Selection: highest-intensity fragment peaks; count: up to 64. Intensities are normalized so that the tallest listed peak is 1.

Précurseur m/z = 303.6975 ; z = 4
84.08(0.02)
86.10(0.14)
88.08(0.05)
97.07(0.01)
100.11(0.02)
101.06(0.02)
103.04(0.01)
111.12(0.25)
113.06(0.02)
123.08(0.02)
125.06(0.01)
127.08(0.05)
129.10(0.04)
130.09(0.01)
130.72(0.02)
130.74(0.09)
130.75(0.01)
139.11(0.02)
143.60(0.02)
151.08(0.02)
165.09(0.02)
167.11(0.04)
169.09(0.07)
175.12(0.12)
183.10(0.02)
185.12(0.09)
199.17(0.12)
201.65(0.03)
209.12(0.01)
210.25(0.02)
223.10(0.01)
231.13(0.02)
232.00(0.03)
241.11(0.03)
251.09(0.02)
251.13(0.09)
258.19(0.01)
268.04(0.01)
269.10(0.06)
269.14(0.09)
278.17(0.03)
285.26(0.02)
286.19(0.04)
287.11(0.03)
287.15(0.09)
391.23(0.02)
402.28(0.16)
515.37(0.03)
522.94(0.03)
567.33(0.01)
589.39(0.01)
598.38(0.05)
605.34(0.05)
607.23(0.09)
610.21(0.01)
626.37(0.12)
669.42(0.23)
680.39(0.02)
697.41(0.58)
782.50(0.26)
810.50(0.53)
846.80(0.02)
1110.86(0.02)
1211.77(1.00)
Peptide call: RRLEAALVKR
Confidence: 99%
Mods: none
Formula: C52H98N20O13
Matched intensity: 65%
Backbone bonds with an ion: 5 of 9
Taxon: Homo sapiens
Interpreted peaks:
mz,ion
1211.77,prec
697.41,b6
810.50,b7
782.50,a7
669.42,a6
402.28,y3
86.10,L/I immonium
626.37,b5
175.12,y1
598.38,a5
286.19,y2-NH3
201.65,y3^2
278.17,b4^2
515.37,y4
84.08,K-NH3 immonium
143.60,y2-NH3^2
680.39,b6-NH3
258.19,y4^2

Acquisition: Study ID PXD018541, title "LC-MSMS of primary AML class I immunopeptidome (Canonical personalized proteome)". The sample was obtained from Homo sapiens. The sample: material: xenograft tumor from NSG mouse; clinical group: acute myeloid leukemia; extract: MHC class I peptides. The peptides were not produced by a protease digestion step. MS/MS acquired on Q Exactive HF.